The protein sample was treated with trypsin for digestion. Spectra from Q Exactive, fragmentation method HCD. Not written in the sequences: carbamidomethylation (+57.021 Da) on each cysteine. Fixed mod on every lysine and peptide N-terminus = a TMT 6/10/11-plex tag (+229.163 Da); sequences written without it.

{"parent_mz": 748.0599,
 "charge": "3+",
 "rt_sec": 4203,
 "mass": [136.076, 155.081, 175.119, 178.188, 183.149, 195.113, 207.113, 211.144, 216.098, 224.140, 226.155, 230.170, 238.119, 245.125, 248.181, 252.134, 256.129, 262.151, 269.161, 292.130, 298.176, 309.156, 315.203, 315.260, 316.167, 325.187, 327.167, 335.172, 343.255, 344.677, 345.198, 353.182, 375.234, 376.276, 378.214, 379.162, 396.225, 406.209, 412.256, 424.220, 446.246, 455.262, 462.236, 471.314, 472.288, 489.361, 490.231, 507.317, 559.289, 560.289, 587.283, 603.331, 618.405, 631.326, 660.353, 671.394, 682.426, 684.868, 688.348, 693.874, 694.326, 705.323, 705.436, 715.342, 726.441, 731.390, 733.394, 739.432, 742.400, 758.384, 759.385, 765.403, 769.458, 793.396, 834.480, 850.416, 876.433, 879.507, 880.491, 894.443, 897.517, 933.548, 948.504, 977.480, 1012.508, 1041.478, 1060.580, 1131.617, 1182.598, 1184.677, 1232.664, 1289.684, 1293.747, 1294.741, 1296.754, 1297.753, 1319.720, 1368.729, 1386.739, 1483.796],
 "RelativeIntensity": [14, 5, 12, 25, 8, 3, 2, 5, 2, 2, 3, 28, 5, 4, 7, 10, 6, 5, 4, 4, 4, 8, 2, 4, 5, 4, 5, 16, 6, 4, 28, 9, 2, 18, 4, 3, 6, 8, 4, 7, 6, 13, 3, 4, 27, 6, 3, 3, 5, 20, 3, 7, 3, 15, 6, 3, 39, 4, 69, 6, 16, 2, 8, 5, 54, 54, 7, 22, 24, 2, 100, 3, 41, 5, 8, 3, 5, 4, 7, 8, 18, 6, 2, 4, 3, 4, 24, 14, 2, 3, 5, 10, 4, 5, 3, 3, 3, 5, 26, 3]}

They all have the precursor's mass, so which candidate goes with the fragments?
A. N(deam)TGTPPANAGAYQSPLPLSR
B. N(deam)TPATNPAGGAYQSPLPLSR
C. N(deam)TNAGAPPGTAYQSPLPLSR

Candidate C: N(deam)TNAGAPPGTAYQSPLPLSR.

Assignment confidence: firm, 99%
Fragment ions:
- immonium Y, 136.076
- internal PG, 155.081
- y1, 175.119
- internal PL-CO, 183.149
- internal PP, 195.113
- internal PL, 211.144
- internal TN, 216.098
- whole tag, 230.170
- internal PGT-H2O, 238.119
- y2-NH3, 245.125
- internal PPG, 252.134
- internal PGT, 256.129
- y2, 262.151
- internal YQ, 292.130
- internal SPL, 298.176
- internal PGTA, 327.167
- b1, 345.198
- internal PPGT, 353.182
- y3, 375.234
- internal YQS, 379.162
- internal PPGTA, 424.220
- b2, 446.246
- y4-NH3, 455.262
- y4, 472.288
- internal PGTAY, 490.231
- b3, 560.289
- internal PPGTAY, 587.283
- a4, 603.331
- b4, 631.326
- a5, 660.353
- y6, 682.426
- y13-H2O(2+), 684.868
- b5, 688.348
- y13(2+), 693.874
- a6, 731.390
- y14-H2O(2+), 733.394
- y14(2+), 742.400
- b6, 759.385
- y7, 769.458
- y8-H2O, 879.507
- y8-NH3, 880.491
- y8, 897.517
- y9, 1060.580
- y10, 1131.617
- b11, 1182.598
- y11, 1232.664
- y12, 1289.684
- y13-H2O, 1368.729
- y13, 1386.739
- y14, 1483.796